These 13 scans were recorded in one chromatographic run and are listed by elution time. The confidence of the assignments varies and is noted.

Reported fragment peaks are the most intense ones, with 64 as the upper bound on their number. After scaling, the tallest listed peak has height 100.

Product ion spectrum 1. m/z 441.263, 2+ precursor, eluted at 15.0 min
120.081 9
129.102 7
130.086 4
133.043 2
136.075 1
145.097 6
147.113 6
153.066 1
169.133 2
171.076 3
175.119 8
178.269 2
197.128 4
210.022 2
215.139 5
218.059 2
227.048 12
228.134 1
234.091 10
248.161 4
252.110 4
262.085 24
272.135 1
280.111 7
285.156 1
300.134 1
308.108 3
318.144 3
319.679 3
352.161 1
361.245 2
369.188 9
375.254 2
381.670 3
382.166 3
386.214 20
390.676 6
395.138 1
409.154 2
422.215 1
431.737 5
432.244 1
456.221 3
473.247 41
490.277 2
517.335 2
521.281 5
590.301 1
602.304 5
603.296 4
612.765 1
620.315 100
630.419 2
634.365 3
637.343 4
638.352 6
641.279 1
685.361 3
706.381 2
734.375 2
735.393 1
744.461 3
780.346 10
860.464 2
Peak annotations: 147.11 -> y_1 | 248.16 -> y_2 | 361.25 -> y_3 | 517.34 -> y_5 | 630.42 -> y_6 | 744.46 -> y_7 | 252.11 -> b_2 | 422.22 -> b_4 | 521.28 -> b_5 | 634.37 -> b_6 | 129.10 -> y_1-H2O | 130.09 -> y_1-NH3
Interpretation: HNLGVLTK (very likely)
Apparently also in the isolation window: TC(+57.02)FSPNR (2+, m/z 441.20): 175.12 -> y_1 | 262.09 -> b_2 | 386.21 -> y_3 | 409.15 -> b_3 | 473.25 -> y_4 | 620.32 -> y_5 | 780.35 -> y_6

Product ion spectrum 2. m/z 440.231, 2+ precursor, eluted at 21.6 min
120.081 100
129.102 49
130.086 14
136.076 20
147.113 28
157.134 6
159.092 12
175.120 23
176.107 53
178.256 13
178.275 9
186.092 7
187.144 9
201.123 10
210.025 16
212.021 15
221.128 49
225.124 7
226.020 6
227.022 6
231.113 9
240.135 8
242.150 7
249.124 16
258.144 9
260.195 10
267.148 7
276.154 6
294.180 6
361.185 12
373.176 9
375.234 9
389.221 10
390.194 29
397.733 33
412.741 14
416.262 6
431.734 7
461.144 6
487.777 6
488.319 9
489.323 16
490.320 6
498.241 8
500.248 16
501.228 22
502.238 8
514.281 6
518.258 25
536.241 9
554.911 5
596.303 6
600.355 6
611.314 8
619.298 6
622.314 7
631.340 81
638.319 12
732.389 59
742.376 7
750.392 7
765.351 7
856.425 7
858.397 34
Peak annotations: 147.11 -> y_1 | 276.15 -> y_2 | 390.19 -> y_3 | 518.26 -> y_4 | 631.34 -> y_5 | 732.39 -> y_6 | 249.12 -> b_2 | 129.10 -> y_1-H2O | 130.09 -> y_1-NH3 | 258.14 -> y_2-H2O | 373.18 -> y_3-NH3 | 500.25 -> y_4-H2O | 501.23 -> y_4-NH3 | 231.11 -> b_2-H2O | 221.13 -> a_2 | 242.15 -> LQ internal | 120.08 -> Imm-F
Interpretation: FTLQNEK (near certain)

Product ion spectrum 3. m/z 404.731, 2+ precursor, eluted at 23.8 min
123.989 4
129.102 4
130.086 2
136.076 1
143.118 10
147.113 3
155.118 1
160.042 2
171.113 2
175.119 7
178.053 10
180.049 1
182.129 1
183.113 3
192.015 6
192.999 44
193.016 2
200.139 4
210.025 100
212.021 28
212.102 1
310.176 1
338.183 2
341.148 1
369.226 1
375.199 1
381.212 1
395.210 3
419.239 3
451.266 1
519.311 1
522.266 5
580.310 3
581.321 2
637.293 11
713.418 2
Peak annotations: 147.11 -> y_1 | 310.18 -> y_2 | 381.21 -> y_3 | 581.32 -> y_5 | 129.10 -> y_1-H2O | 130.09 -> y_1-NH3 | 200.14 -> a_2 | 136.08 -> Imm-Y
Interpretation: NITVAYK (very likely)

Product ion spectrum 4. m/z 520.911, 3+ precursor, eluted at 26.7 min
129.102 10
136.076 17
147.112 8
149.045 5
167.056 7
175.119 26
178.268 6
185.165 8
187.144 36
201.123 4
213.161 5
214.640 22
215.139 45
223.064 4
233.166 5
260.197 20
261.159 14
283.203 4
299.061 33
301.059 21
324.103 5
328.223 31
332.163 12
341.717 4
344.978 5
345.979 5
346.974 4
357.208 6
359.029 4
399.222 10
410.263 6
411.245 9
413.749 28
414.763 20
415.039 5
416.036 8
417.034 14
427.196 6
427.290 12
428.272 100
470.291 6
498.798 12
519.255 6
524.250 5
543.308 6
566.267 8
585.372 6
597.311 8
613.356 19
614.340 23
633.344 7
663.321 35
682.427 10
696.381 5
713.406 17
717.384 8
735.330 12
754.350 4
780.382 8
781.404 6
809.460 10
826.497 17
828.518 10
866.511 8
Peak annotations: 175.12 -> y_1 | 566.27 -> y_4 | 663.32 -> y_5 | 332.16 -> y_5++ | 524.25 -> b_5 | 735.33 -> b_7 | 136.08 -> Imm-Y
Interpretation: GEIHSPNYPNNYR (very likely)
Apparently also in the isolation window: TLLVADPRR (2+, m/z 520.81): 215.14 -> b_2 | 328.22 -> b_3 | 427.29 -> b_4 | 428.27 -> y_3 | 613.36 -> b_6 | 614.34 -> y_5 | 713.41 -> y_6 | 866.51 -> b_8

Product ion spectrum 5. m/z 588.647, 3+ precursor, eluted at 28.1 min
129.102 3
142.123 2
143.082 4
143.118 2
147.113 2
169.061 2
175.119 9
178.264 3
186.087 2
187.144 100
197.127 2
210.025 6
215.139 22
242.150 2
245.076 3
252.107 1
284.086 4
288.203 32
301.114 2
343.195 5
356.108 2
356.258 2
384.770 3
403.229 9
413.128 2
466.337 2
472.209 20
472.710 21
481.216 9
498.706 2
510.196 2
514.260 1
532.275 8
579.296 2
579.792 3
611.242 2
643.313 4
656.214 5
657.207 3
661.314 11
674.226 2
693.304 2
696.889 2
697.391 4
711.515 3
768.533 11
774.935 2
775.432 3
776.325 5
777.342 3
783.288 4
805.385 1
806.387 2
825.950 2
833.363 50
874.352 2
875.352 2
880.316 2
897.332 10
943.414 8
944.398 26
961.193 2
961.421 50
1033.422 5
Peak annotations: 147.11 -> y_1 | 711.52 -> y_6 | 356.26 -> y_6++ | 768.53 -> y_7 | 384.77 -> y_7++ | 252.11 -> b_2 | 510.20 -> b_4 | 611.24 -> b_5 | 783.29 -> b_7 | 897.33 -> b_8 | 498.71 -> b_9++ | 129.10 -> y_1-H2O | 880.32 -> b_8-NH3
Interpretation: HNEETGDNVGPLIIKK (very likely)
Apparently also in the isolation window: TIQGDEEDLR (2+, m/z 588.28): 175.12 -> y_1 | 215.14 -> b_2 | 288.20 -> y_2 | 343.20 -> b_3 | 403.23 -> y_3 | 532.28 -> y_4 | 661.31 -> y_5 | 833.36 -> y_7 | 961.42 -> y_8

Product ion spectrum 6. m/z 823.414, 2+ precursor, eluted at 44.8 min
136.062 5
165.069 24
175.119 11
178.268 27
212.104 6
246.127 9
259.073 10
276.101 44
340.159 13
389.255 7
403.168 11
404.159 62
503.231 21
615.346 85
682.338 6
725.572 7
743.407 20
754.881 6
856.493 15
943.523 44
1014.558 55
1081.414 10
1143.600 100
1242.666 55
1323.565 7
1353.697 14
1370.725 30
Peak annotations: 175.12 -> y_1 | 389.26 -> y_3 | 615.35 -> y_5 | 743.41 -> y_6 | 856.49 -> y_7 | 943.52 -> y_8 | 1014.56 -> y_9 | 1143.60 -> y_10 | 1242.67 -> y_11 | 1370.73 -> y_12 | 276.10 -> b_2 | 404.16 -> b_3 | 503.23 -> b_4 | 1353.70 -> y_12-NH3 | 212.10 -> b_2-CH4SO | 259.07 -> b_2-NH3 | 340.16 -> b_3-CH4SO
Interpretation: M(+15.99)QQVEASLQPETLR (near certain)

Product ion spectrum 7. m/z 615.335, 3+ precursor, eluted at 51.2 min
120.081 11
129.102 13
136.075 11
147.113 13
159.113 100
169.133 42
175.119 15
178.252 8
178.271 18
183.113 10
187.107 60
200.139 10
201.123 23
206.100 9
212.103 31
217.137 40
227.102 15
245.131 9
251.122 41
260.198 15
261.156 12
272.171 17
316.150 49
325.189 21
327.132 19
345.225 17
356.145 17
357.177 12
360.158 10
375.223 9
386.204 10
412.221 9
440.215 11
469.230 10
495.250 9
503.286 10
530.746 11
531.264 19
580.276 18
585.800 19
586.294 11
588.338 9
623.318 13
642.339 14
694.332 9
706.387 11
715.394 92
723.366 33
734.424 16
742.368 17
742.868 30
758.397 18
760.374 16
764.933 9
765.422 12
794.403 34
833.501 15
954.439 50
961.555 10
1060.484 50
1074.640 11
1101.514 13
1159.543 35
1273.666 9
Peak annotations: 147.11 -> y_1 | 260.20 -> y_2 | 734.42 -> y_6 | 833.50 -> y_7 | 961.56 -> y_8 | 1074.64 -> y_9 | 715.39 -> y_12++ | 764.93 -> y_13++ | 187.11 -> b_2 | 316.15 -> b_3 | 129.10 -> y_1-H2O | 706.39 -> y_12-H2O++ | 159.11 -> a_2 | 356.15 -> PEE internal | 469.23 -> PEEL internal
Interpretation: SVEVPEELQVHSHLLK (near certain)
Apparently also in the isolation window: IMDPNIVGNEHYDVAR (3+, m/z 614.96): 175.12 -> y_1 | 245.13 -> b_2 | 345.23 -> y_3 | 360.16 -> b_3 | 623.32 -> y_5 | 760.37 -> y_6 | 1060.48 -> y_9 | 1159.54 -> y_10

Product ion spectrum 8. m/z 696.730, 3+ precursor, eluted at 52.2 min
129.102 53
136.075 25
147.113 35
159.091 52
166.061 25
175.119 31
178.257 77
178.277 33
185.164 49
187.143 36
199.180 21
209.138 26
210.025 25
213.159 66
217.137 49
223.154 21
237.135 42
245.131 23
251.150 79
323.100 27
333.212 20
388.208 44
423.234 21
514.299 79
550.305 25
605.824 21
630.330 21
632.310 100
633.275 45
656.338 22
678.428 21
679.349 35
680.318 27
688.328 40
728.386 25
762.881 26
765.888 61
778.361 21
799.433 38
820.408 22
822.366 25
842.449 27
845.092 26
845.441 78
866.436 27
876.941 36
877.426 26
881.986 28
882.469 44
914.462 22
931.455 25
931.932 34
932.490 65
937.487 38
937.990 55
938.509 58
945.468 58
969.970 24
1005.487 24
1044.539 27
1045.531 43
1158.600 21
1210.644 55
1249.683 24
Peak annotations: 175.12 -> y_1 | 514.30 -> y_4 | 728.39 -> y_6 | 799.43 -> y_7 | 1210.64 -> y_11 | 605.82 -> y_11++ | 881.99 -> y_16++ | 938.51 -> y_17++ | 213.16 -> b_2 | 185.16 -> a_2
Interpretation: VLLSSLKHPSNIAVDPIER (very likely)

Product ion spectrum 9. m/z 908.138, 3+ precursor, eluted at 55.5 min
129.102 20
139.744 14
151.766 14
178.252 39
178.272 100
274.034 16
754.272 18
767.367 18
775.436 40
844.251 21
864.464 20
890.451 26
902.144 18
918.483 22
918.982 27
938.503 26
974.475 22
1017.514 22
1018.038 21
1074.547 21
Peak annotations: 775.44 -> y_7 | 938.50 -> y_8 | 918.48 -> y_17++ | 1017.51 -> y_19++ | 1074.55 -> y_20++ | 974.48 -> b_18++ | 129.10 -> y_1-H2O | 902.14 -> p-H2O+++ | 918.98 -> y_17++ 13C
Interpretation: SPVYKNPTPGSSELAQKYPGFIDVK (toss-up)

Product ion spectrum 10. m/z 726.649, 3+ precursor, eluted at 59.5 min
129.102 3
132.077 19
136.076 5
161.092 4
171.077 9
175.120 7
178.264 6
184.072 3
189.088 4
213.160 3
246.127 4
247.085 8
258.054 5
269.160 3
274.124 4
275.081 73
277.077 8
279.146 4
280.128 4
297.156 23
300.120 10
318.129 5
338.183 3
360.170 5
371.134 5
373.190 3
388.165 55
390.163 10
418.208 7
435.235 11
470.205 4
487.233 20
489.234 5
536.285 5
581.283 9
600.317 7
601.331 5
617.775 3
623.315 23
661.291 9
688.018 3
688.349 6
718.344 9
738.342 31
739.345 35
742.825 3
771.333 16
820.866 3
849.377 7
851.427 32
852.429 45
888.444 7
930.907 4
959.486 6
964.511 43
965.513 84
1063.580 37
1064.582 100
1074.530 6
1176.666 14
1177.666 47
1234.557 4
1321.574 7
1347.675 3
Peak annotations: 175.12 -> y_1 | 338.18 -> y_2 | 581.28 -> y_4 | 718.34 -> y_5 | 888.44 -> y_7 | 959.49 -> y_8 | 1234.56 -> y_10 | 617.78 -> y_10++ | 1321.57 -> y_11 | 661.29 -> y_11++ | 742.83 -> y_12++ | 771.33 -> y_13++ | 820.87 -> y_14++ | 849.38 -> y_15++ | 930.91 -> y_16++ | 189.09 -> b_2 | 318.13 -> b_3 | 171.08 -> b_2-H2O | 300.12 -> b_3-H2O | 161.09 -> a_2 | 136.08 -> Imm-Y
Interpretation: STEYGVGYSC(+57.02)DAGLHGWYR (very likely)

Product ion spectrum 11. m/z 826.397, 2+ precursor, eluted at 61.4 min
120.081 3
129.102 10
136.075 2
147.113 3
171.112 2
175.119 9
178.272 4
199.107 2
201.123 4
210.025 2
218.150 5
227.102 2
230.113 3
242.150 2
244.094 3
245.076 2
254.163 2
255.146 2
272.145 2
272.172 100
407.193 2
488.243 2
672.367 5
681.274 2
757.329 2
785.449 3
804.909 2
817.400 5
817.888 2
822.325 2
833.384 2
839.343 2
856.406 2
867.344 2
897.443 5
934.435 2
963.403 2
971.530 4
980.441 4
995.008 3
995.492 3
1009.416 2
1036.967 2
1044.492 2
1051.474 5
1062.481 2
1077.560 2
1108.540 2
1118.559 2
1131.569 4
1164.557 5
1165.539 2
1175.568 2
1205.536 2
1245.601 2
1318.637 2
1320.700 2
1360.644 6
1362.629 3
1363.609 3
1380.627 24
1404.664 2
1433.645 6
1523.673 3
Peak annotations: 175.12 -> y_1 | 272.17 -> y_2 | 488.24 -> y_4 | 672.37 -> y_6 | 785.45 -> y_7 | 971.53 -> y_8 | 1131.57 -> y_9 | 1245.60 -> y_10 | 1360.64 -> y_11 | 1523.67 -> y_12 | 407.19 -> b_3 | 681.27 -> b_5 | 867.34 -> b_6 | 980.44 -> b_7 | 1051.47 -> b_8 | 1164.56 -> b_9 | 1380.63 -> b_11 | 254.16 -> y_2-H2O | 255.15 -> y_2-NH3 | 963.40 -> b_7-NH3 | 1362.63 -> b_11-H2O | 1363.61 -> b_11-NH3 | 817.40 -> p-H2O++ | 817.89 -> p-NH3++ | 136.08 -> Imm-Y
Interpretation: KYDNC(+57.02)WLALTDPR (near certain)

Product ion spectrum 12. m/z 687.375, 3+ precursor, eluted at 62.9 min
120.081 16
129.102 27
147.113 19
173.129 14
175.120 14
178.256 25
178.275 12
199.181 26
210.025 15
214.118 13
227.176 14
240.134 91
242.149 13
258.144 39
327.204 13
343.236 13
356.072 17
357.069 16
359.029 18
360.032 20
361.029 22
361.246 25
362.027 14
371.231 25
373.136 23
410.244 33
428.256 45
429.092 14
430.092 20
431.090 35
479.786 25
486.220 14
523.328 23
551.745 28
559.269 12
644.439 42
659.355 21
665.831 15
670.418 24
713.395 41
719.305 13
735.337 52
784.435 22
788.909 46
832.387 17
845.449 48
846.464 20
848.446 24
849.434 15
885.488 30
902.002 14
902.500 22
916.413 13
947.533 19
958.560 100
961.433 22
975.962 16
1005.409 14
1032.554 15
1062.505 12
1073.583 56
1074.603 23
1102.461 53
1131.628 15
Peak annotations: 147.11 -> y_1 | 958.56 -> y_9 | 479.79 -> y_9++ | 1073.58 -> y_10 | 788.91 -> y_15++ | 845.45 -> y_16++ | 902.00 -> y_17++ | 258.14 -> b_3 | 371.23 -> b_4 | 129.10 -> y_1-H2O | 240.13 -> b_3-H2O | 343.24 -> a_4 | 902.50 -> y_17++ 13C
Interpretation: GSLLIDSSTIDPSVSKELAK (very likely)

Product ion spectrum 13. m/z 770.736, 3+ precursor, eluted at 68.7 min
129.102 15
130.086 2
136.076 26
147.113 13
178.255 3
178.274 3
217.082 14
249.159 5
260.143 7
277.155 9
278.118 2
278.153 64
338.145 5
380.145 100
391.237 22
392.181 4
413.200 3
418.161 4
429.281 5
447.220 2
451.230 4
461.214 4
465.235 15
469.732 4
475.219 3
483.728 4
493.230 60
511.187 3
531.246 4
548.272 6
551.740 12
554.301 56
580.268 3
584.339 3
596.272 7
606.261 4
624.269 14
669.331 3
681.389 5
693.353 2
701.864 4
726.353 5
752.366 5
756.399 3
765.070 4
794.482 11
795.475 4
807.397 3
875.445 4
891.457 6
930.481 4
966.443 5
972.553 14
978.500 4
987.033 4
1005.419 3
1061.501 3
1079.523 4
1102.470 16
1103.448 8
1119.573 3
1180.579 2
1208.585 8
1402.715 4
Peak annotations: 147.11 -> y_1 | 972.55 -> y_9 | 930.48 -> y_17++ | 987.03 -> y_18++ | 338.15 -> b_3 | 451.23 -> b_4 | 580.27 -> b_5 | 693.35 -> b_6 | 807.40 -> b_7 | 1079.52 -> b_10 | 129.10 -> y_1-H2O | 130.09 -> y_1-NH3 | 978.50 -> y_18-NH3++ | 1061.50 -> b_10-H2O | 531.25 -> b_10-H2O++ | 765.07 -> p-NH3+++
Interpretation: (+42.01)-ASHLELNNGTKMPTLGLGTWK (very likely)

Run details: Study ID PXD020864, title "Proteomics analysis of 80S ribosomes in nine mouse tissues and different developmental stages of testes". Sampled organism(s): Mus musculus. 80S monosomes isolated; proteins extracted in urea buffer, trypsin digested, desalted on tC18 Sep-Pak; nanoLC (Easy-nLC 1200, PepMap C18 trap and 25 cm analytical column) coupled to Orbitrap Fusion Lumos. Digestion was done with trypsin. MS/MS on Orbitrap Fusion Lumos, fragmentation by HCD.